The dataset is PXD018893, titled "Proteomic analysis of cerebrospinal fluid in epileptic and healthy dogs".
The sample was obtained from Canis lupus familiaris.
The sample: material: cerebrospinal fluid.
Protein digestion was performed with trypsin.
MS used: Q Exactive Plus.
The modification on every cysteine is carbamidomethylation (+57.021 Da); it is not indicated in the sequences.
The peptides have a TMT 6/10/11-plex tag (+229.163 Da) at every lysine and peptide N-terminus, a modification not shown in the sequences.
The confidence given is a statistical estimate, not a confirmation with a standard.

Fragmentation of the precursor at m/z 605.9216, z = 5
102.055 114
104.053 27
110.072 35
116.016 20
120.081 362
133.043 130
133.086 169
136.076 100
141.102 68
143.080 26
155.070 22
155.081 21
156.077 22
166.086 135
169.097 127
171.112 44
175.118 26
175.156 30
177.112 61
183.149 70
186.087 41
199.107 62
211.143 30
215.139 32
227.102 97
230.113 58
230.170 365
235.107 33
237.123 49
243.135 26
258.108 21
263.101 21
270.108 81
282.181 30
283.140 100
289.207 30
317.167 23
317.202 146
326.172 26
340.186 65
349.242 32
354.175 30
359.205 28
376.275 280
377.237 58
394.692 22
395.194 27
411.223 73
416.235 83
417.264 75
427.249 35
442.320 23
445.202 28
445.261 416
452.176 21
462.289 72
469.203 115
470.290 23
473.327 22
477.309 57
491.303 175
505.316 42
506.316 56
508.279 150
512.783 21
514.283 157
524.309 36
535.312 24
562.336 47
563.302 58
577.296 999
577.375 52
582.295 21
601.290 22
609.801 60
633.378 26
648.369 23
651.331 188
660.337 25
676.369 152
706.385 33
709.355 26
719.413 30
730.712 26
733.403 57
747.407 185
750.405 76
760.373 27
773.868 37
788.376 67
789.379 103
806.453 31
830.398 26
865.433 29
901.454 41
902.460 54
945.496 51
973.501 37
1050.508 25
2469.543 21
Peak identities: {"y1": 376.28, "y2": 491.30, "y3": 651.33, "y3++": 326.17, "y4": 750.41, "y5": 865.43, "y7": 1050.51, "y9++": 609.80, "b1": 377.24, "b2": 508.28, "b4": 676.37, "b5": 747.41, "b7": 945.50, "y3-H2O++": 317.17, "y9-NH3++": 601.29, "a1": 349.24, "a5": 719.41, "int(LPA)": 282.18, "int(PAN)": 283.14, "int(PEL)": 340.19, "int(PANA)": 354.18, "int(ELPA)": 411.22, "int(PANAD)": 469.20, "int(PAIEL)": 524.31, "E immonium": 102.06, "M immonium": 104.05, "F immonium": 120.08, "C(cam) immonium": 133.04, "cleaved tag": 230.17}
Best candidate: FMPAAPTPELPAIELPANADVCDK - 99%
Modifications: only the fixed ones
Chemical formula: C130[13C]8H219N29[15N]2O40S2
Theoretical neutral mass: 3024.5706 Da
Explained intensity: 39%
Bonds covered: 12 of 23
Source protein: Vitamin D-binding protein (GC, A0A8P0TJY2)
Location: 331-354
Organism: Canis lupus
Termini: one end was not made by the enzyme
Residues the ladder does not order: P3-A4, P6-T7, P8-L15, P16-A17, N18-A19